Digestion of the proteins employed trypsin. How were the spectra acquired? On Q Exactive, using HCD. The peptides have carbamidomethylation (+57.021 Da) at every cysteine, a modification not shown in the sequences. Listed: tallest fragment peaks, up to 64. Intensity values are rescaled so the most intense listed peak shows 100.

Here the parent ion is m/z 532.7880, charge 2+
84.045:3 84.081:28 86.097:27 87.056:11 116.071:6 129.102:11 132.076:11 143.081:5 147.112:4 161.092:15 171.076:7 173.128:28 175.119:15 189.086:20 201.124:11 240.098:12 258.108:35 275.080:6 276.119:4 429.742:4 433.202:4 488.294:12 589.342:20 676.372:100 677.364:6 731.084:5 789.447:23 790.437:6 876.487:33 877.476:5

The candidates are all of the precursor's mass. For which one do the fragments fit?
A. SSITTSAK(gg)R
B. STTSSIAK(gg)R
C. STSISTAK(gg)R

Candidate C, STSISTAK(gg)R.

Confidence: 99%
Peaks accounted for:
86.097  immonium L/I
161.092  a2
171.076  b2-H2O
173.128  SI-CO internal
175.119  y1
189.086  b2
201.124  SI internal
258.108  b3-H2O
276.119  b3
429.742  y7-H2O++
488.294  y3
589.342  y4
676.372  y5
789.447  y6
876.487  y7